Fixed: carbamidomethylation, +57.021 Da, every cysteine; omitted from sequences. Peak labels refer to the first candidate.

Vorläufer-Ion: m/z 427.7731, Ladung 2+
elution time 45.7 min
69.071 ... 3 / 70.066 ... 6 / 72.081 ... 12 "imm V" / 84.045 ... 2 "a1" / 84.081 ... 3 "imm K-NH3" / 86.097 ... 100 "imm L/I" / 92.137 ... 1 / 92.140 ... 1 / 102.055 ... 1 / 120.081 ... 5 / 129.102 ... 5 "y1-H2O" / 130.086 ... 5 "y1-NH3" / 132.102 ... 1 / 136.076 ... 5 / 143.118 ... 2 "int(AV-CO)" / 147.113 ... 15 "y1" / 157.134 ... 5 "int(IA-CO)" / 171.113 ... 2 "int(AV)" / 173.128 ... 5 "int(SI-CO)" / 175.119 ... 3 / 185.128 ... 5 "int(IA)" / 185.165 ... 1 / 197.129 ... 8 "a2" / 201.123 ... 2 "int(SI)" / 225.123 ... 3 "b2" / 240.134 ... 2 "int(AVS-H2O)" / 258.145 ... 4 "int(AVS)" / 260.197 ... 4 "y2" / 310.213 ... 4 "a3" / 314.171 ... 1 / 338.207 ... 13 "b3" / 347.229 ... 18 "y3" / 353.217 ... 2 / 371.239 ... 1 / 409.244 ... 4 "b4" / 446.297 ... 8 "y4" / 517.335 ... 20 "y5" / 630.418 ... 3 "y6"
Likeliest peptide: [Gln->pyro-Glu]-QLIAVSIK
Certainty: 99%
Calculated monoisotopic mass: 853.5273 Da; Precursor mass error: +5.1 ppm; Intensity explained: 88%; Bonds covered: 6 of 7; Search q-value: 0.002; Protein match: Uncharacterized protein (COPRO5265_1216, B5Y9S5); Position in protein: 354-361

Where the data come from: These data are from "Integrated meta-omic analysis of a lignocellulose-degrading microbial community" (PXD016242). Experimental condition: organism: SEM1b microbial consortium (Ruminiclostridium thermocellum, Coprothermobacter proteolyticus, Methanothermobacter thermautotrophicus and others); material: cells from culture; medium: spruce cellulose medium; time: 38 h. Proteolysis was carried out with trypsin. MS instrument: Q Exactive | fragmentation: HCD.